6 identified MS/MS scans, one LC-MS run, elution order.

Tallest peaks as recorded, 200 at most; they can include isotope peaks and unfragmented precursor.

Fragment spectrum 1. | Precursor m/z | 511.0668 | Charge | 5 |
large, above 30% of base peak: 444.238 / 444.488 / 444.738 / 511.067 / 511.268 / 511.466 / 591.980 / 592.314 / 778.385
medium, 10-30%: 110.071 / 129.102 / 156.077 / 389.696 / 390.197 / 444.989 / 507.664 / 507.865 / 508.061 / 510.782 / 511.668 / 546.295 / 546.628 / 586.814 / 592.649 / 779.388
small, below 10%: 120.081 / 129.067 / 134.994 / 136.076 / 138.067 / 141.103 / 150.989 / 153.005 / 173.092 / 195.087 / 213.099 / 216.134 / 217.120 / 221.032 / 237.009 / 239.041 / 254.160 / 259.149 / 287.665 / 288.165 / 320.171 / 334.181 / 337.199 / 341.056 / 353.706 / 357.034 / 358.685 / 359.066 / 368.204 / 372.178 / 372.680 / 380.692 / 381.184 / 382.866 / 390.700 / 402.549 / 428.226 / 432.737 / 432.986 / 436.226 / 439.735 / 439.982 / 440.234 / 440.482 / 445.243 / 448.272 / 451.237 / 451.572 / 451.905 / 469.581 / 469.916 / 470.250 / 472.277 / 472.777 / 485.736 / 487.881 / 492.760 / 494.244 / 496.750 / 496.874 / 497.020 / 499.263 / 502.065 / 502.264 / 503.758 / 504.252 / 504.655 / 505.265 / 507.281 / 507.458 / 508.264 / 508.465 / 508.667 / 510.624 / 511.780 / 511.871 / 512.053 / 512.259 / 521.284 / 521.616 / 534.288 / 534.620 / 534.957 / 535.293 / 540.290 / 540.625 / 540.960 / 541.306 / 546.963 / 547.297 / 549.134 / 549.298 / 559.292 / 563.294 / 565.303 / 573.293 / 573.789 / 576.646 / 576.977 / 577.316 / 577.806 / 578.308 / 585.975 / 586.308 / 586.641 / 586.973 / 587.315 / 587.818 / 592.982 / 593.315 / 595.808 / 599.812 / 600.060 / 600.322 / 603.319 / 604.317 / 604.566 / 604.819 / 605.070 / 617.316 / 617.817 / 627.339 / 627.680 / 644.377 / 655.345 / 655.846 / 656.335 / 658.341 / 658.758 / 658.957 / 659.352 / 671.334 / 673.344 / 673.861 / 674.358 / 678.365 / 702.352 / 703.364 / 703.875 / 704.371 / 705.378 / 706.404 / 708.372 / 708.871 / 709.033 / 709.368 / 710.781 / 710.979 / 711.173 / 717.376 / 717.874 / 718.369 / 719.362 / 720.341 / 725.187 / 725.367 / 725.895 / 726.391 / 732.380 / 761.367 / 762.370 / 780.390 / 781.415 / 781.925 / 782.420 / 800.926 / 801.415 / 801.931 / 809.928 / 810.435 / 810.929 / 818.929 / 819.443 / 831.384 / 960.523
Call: RYKSQDPRNPHNDRFVLSKGH
How sure: very strong
Monoisotopic mass: 2550.2952 Da
Cleavages seen: 11 of 20
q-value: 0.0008
What each peak is: immonium H (110.071); immonium F (120.081); immonium Y (136.076); y1-H2O (138.067); y1 (156.077); y2-H2O (195.087); y2 (213.099); internal KS (216.134); internal PR (254.160); b4-H2O++ (259.149); b2 (320.171); internal PRN (368.204); b6-H2O++ (380.692); b6-NH3++ (381.184); b6++ (389.696); b6++ M+1 (390.197); b6++ M+2 (390.700); y4 (428.226); b3 (448.272); y12+++ (469.581); y12+++ M+1 (469.916); y12+++ M+2 (470.250); y8++ (472.277); y8++ M+1 (472.777); internal RNPH (505.265); parent-NH3^5 (507.664); parent-NH3^5 M+1 (507.865); parent-NH3^5 M+2 (508.061); parent-NH3^5 M+3 (508.264); parent^5 (511.067); parent^5 M+1 (511.268); parent^5 M+2 (511.466); parent^5 M+3 (511.668); y5 (541.306); b9++ (573.293); y10-H2O++ (577.806); y10-H2O++ M+1 (578.308); y10++ (586.814); y10++ M+1 (587.315); y10++ M+2 (587.818); y15+++ (591.980); y15+++ M+1 (592.314); y15+++ M+2 (592.649); y15+++ M+3 (592.982); y11++ (655.345); y11++ M+1 (655.846); y12++ (703.875); y12++ M+1 (704.371); b6 (778.385); b6 M+1 (779.388); b6 M+2 (780.390)

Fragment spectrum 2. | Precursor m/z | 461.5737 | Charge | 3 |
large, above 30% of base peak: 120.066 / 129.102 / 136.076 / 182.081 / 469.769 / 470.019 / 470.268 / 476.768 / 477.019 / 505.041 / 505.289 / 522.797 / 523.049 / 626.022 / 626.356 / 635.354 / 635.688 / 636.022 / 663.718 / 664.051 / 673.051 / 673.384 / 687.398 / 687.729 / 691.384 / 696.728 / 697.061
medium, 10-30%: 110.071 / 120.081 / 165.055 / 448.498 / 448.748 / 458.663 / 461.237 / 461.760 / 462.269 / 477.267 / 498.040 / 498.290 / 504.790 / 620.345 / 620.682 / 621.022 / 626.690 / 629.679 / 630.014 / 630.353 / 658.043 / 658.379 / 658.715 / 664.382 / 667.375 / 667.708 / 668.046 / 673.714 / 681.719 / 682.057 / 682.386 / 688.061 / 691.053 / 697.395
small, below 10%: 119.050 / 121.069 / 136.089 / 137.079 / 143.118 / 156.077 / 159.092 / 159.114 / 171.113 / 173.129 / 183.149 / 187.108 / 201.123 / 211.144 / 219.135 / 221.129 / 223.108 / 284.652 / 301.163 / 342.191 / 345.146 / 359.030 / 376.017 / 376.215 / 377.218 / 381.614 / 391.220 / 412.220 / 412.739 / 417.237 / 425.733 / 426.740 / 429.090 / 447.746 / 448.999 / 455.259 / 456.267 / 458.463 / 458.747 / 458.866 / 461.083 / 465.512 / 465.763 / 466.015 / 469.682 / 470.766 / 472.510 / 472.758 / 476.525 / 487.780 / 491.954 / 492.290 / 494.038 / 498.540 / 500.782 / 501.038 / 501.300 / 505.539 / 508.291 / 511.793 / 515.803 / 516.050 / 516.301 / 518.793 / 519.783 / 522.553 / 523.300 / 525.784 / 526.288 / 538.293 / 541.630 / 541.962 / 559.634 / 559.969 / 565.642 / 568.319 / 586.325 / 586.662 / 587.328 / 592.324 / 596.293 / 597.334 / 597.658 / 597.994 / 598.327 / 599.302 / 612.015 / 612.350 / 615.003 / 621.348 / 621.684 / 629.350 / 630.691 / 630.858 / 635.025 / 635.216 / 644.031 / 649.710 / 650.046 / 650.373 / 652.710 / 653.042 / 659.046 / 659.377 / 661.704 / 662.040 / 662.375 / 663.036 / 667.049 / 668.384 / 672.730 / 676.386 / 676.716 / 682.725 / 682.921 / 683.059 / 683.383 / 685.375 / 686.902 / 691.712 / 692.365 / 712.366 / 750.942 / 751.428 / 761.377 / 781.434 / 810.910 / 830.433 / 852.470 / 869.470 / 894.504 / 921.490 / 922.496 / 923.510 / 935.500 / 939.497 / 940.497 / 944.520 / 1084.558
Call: ARNPKDVAVSYY
How sure: strong
Monoisotopic mass: 1381.6990 Da
Cleavages seen: 5 of 11
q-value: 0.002
What each peak is: immonium Y (136.076); immonium Y M+1 (137.079); y1 (182.081); b3 (342.191); y2 (345.146); b7++ (391.220); b8++ (426.740); b7 (781.434); b8 (852.470)

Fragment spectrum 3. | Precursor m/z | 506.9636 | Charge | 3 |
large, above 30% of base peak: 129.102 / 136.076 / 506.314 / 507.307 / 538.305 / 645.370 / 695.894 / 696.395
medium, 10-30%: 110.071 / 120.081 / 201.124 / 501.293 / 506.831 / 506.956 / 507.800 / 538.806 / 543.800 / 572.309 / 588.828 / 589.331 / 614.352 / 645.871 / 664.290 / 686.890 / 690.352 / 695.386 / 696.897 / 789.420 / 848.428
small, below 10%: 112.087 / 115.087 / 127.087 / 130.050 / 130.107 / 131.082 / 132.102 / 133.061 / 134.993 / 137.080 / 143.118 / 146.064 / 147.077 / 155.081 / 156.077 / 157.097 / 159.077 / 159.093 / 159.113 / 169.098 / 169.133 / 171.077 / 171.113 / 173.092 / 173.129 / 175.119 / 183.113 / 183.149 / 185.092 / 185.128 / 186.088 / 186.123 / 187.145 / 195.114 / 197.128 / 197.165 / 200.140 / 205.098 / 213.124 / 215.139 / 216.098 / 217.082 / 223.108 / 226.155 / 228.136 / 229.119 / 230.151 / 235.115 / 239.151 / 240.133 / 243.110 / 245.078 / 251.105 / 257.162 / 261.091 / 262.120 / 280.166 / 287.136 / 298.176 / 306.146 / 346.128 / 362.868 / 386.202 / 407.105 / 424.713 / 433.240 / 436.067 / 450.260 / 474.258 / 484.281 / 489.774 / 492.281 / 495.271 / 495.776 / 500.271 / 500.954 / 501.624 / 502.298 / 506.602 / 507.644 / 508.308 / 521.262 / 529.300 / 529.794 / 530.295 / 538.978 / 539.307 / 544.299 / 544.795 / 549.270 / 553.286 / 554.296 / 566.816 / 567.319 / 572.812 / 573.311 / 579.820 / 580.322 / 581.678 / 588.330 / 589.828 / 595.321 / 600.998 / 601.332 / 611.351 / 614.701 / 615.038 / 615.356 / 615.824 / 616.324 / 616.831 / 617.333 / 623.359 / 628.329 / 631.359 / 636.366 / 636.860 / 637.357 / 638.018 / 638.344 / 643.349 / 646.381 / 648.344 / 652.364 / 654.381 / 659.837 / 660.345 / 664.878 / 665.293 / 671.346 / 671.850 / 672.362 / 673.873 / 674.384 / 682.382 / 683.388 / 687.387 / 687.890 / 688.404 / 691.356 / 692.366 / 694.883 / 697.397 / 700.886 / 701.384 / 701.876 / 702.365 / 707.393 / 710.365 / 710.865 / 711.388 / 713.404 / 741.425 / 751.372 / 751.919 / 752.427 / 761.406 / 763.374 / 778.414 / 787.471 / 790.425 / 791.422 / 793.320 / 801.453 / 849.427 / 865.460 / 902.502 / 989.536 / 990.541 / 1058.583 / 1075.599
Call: KTLTPISAAYARAR
How sure: very strong
Monoisotopic mass: 1517.8678 Da
Cleavages seen: 9 of 13
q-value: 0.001
What each peak is: immonium R-NH3 (112.087); immonium Y (136.076); immonium Y M+1 (137.080); y1 (175.119); b2-NH3 (213.124); b2 (230.151); internal PIS-H2O (280.166); internal PIS (298.176); internal AAY (306.146); y8++ (433.240); y9++ (489.774); parent-H2O+++ (500.954); parent-NH3+++ (501.293); parent-NH3+++ M+1 (501.624); y10-H2O++ (529.300); y10-NH3++ (529.794); y10-NH3++ M+1 (530.295); y10++ (538.305); y10++ M+1 (538.806); y10++ M+2 (539.307); y11-H2O++ (579.820); y11-NH3++ (580.322); y11++ (588.828); y11++ M+1 (589.331); y11++ M+2 (589.828); y5 (636.366); y12++ (645.370); y12++ M+1 (645.871); y13-H2O++ (686.890); y13-H2O++ M+1 (687.387); y13-H2O++ M+2 (687.890); y13++ (695.894); y13++ M+1 (696.395); y13++ M+2 (696.897); y13++ M+3 (697.397); y6 (707.393); y7-NH3 (761.406); y8-NH3 (848.428); y8-NH3 M+1 (849.427); y8 (865.460); y10-NH3 (1058.583); y10 (1075.599)

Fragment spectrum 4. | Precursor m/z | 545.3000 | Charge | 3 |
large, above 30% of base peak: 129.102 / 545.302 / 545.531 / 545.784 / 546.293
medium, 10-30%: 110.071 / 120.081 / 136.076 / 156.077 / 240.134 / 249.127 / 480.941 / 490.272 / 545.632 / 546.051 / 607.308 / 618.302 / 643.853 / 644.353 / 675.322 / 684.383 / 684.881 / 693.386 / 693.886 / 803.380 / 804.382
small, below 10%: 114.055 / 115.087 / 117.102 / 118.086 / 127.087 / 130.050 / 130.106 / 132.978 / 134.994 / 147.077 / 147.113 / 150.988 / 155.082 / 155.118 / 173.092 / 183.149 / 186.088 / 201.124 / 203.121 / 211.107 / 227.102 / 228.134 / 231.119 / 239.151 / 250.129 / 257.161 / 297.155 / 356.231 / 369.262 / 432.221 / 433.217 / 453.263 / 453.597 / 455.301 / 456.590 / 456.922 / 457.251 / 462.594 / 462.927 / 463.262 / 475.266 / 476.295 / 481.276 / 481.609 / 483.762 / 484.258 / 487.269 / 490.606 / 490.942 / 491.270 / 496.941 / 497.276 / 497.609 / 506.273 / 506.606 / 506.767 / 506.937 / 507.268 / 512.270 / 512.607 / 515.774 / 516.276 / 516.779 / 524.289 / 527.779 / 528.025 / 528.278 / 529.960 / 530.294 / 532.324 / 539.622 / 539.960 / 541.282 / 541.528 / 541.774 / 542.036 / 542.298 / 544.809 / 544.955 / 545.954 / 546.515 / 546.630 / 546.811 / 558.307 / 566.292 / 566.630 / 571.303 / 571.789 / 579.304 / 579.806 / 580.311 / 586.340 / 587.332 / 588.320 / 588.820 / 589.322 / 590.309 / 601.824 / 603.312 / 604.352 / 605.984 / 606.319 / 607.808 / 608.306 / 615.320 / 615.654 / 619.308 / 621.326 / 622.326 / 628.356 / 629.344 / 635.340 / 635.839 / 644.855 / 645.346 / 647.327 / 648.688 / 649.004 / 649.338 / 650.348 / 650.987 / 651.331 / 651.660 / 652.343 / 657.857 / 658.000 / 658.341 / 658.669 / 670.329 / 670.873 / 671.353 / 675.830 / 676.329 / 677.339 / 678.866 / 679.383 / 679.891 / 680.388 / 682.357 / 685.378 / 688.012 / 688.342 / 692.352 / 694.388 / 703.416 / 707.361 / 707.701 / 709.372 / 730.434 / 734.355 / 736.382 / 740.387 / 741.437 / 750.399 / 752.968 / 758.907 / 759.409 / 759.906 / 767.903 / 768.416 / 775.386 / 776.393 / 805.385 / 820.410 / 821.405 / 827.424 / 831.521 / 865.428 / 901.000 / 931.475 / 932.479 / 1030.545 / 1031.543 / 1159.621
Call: [+42.0106]-AYRGQGQKVQKVMV
How sure: very strong
Monoisotopic mass: 1632.8770 Da
Cleavages seen: 12 of 13
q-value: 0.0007
What each peak is: b1 (114.055); y1 (118.086); immonium Y (136.076); y2-H2O (231.119); y2 (249.127); y2 M+1 (250.129); internal QKV (356.231); b3 (433.217); y12+++ (453.263); y12+++ M+1 (453.597); internal VQKV (455.301); y4 (476.295); internal QKVM (487.269); b9-H2O++ (506.767); b9-NH3++ (507.268); b9++ (515.774); b9++ M+1 (516.276); b9++ M+2 (516.779); parent-NH3+++ (539.622); parent-NH3+++ M+1 (539.960); parent+++ (545.302); parent+++ M+1 (545.632); b10++ (579.806); b10++ M+1 (580.311); a5 (590.309); y5 (604.352); b5 (618.302); b5 M+1 (619.308); b11-NH3++ (635.340); b11-NH3++ M+1 (635.839); b11++ (643.853); b11++ M+1 (644.353); b11++ M+2 (644.855); a6 (647.327); y12-NH3++ (670.873); b6 (675.322); b6 M+1 (676.329); b12-H2O++ (684.383); b12-H2O++ M+1 (684.881); b12-H2O++ M+2 (685.378); b12++ (693.386); b12++ M+1 (693.886); b12++ M+2 (694.388); y6 (703.416); b13-NH3++ (750.399); b13++ (758.907); b13++ M+1 (759.409); b13++ M+2 (759.906); a7 (775.386); a7 M+1 (776.393); b7 (803.380); b7 M+1 (804.382); b7 M+2 (805.385); b8 (931.475); b8 M+1 (932.479); b9 (1030.545); b9 M+1 (1031.543)

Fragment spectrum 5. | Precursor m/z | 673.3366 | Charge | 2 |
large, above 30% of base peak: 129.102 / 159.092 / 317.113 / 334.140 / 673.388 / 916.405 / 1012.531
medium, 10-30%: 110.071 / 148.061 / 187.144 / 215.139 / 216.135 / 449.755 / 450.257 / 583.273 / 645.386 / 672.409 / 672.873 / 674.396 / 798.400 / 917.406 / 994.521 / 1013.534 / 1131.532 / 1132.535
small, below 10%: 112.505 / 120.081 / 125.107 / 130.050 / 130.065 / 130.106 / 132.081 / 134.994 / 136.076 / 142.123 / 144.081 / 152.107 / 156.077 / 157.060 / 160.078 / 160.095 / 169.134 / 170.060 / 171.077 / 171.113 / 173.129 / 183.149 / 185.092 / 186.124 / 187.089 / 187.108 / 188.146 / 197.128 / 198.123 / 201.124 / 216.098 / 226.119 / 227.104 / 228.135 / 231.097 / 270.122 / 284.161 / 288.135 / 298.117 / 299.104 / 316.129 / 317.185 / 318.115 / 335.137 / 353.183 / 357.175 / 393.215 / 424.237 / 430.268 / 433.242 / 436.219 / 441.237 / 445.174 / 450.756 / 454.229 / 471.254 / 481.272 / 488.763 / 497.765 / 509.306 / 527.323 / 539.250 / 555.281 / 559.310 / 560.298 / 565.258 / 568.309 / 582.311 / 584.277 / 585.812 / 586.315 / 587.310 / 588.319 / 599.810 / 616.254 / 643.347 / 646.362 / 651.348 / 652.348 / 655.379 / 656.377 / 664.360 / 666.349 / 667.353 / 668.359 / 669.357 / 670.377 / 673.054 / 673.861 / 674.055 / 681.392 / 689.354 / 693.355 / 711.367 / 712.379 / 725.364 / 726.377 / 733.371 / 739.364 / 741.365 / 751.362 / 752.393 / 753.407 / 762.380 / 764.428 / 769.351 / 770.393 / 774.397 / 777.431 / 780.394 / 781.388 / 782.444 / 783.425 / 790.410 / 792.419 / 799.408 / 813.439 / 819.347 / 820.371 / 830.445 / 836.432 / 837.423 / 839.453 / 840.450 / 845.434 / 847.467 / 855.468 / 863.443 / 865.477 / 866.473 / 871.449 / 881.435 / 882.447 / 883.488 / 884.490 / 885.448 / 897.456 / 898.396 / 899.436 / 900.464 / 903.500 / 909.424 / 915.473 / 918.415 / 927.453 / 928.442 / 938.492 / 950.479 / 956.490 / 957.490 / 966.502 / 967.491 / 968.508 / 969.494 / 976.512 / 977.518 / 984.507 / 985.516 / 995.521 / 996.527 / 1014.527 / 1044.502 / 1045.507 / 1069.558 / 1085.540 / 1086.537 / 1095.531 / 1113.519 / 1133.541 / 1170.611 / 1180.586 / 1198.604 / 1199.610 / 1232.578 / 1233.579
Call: LTSKPPGTTEWE
How sure: very strong
Monoisotopic mass: 1344.6561 Da
Cleavages seen: 10 of 11
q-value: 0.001
What each peak is: y1-H2O (130.050); y1 (148.061); immonium W (159.092); immonium W M+1 (160.095); a2 (187.144); a2 M+1 (188.146); b2-H2O (197.128); internal SK-H2O (198.123); b2 (215.139); internal SK (216.135); internal TE (231.097); b3-H2O (284.161); y2-H2O (316.129); internal TSK (317.185); y2 (334.140); internal PPGT (353.183); internal PGTT (357.175); b4 (430.268); b9-H2O++ (433.242); y3-H2O (445.174); internal PPGTT (454.229); b10-H2O++ (497.765); b5-H2O (509.306); b5 (527.323); internal PPGTTE (583.273); internal PPGTTE M+1 (584.277); b11++ (599.810); b7-NH3 (664.360); b7 (681.392); b8-H2O (764.428); b8 (782.444); y7 (819.347); b9-H2O (865.477); b9-H2O M+1 (866.473); b9 (883.488); b9 M+1 (884.490); y8-H2O (898.396); y8 (916.405); y8 M+1 (917.406); y8 M+2 (918.415); b10-H2O (994.521); b10-H2O M+1 (995.521); b10-H2O M+2 (996.527); b10 (1012.531); b10 M+1 (1013.534); y9 (1044.502); y9 M+1 (1045.507); y10-H2O (1113.519); y10 (1131.532); y10 M+1 (1132.535); y10 M+2 (1133.541); a11 (1170.611); b11 (1198.604); b11 M+1 (1199.610); y11 (1232.578); y11 M+1 (1233.579)

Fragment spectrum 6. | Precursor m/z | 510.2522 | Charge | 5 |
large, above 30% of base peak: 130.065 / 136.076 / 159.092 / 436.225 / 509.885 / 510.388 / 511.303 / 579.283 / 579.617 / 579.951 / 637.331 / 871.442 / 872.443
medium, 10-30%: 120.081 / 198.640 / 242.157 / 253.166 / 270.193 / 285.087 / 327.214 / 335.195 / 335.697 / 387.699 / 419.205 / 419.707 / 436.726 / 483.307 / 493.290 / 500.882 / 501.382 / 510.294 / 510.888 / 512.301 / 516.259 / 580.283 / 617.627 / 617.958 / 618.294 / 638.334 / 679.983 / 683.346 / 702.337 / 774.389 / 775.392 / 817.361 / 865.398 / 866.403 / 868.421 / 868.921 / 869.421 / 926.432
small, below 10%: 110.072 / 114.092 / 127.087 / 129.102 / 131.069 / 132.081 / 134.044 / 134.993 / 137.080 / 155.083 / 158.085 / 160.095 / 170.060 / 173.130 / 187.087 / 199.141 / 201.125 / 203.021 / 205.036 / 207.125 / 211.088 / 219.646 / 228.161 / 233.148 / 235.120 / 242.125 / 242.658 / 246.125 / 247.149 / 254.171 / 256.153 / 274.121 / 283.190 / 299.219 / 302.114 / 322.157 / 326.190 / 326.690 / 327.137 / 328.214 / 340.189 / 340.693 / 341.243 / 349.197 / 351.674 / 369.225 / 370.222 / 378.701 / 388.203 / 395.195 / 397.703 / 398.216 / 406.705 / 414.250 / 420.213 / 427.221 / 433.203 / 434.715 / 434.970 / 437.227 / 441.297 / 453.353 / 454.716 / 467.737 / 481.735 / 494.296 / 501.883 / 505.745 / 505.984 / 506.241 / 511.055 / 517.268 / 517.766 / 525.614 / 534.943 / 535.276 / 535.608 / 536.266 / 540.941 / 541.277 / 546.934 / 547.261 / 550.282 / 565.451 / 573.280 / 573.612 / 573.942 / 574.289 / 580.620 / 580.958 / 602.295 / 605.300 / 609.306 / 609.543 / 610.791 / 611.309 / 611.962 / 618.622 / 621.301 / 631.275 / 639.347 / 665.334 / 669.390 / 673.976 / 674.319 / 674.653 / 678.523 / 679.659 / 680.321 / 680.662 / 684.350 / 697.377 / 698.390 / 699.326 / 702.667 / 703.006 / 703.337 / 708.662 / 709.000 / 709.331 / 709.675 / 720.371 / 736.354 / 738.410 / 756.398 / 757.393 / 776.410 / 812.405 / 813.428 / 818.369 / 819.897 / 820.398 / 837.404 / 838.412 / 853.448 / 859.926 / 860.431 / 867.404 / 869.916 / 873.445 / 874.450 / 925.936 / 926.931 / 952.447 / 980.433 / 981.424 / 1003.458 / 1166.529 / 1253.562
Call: LRGPSWDPFRDWYPHSRLFD
How sure: very strong
Monoisotopic mass: 2546.2244 Da
Cleavages seen: 12 of 19
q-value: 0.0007
What each peak is: immonium H (110.072); immonium F (120.081); b2-NH3++ (127.087); y1 (134.044); immonium Y (136.076); immonium Y M+1 (137.080); internal GP (155.083); immonium W (159.092); immonium W M+1 (160.095); internal PH-CO (207.125); internal PH (235.120); internal SW-CO (246.125); b5-H2O++ (247.149); b2-NH3 (253.166); b2-NH3 M+1 (254.171); b5++ (256.153); b2 (270.193); internal SW (274.121); a3 (299.219); internal WD (302.114); b3 (327.214); b3 M+1 (328.214); b6-H2O++ (340.189); b6-H2O++ M+1 (340.693); b6++ (349.197); y6++ (387.699); y6++ M+1 (388.203); b7-H2O++ (397.703); internal RGPS (398.216); b7++ (406.705); internal FRD (419.205); y7-H2O++ (427.221); y7++ (436.225); y7++ M+1 (436.726); y7++ M+2 (437.227); b5-H2O (493.290); b5-H2O M+1 (494.296); internal DPFR (516.259); y12+++ (546.934); y13+++ (579.283); y13+++ M+1 (579.617); y13+++ M+2 (579.951); y13+++ M+3 (580.283); y9++ (610.791); y14+++ (617.627); y14+++ M+1 (617.958); y14+++ M+2 (618.294); y5 (637.331); y5 M+1 (638.334); b6 (697.377); internal PFRDW (702.337); internal PFRDW M+1 (703.337); y16+++ (708.662); y16+++ M+1 (709.000); y16+++ M+2 (709.331); internal PHSRLF (738.410); y6 (774.389); y6 M+1 (775.392); b7 (812.405); y12++ (819.897); y12++ M+1 (820.398); internal PFRDWY (865.398); internal PFRDWY M+1 (866.403); internal PFRDWY M+2 (867.404); y13++ (868.421); y13++ M+1 (868.921); y13++ M+2 (869.421); y13++ M+3 (869.916); y7 (871.442); y7 M+1 (872.443); y7 M+2 (873.445); y7 M+3 (874.450); y14++ (925.936); y14++ M+1 (926.432); y14++ M+2 (926.931)

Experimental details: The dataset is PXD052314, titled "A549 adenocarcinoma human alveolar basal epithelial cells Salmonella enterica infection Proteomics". The study covers Escherichia coli and Homo sapiens. A549 cells infected with Salmonella enterica; MAPP proteasome-peptide isolation, proteasome pull-down and whole-cell extract; trypsin digestion for shotgun; label-free LC-MS/MS on Orbitrap Exploris 480. Conditions of this sample: strain: A549; material: cells. Peptides analyzed as is, no protease digest. Spectra were recorded on Orbitrap Exploris 480 using HCD fragmentation.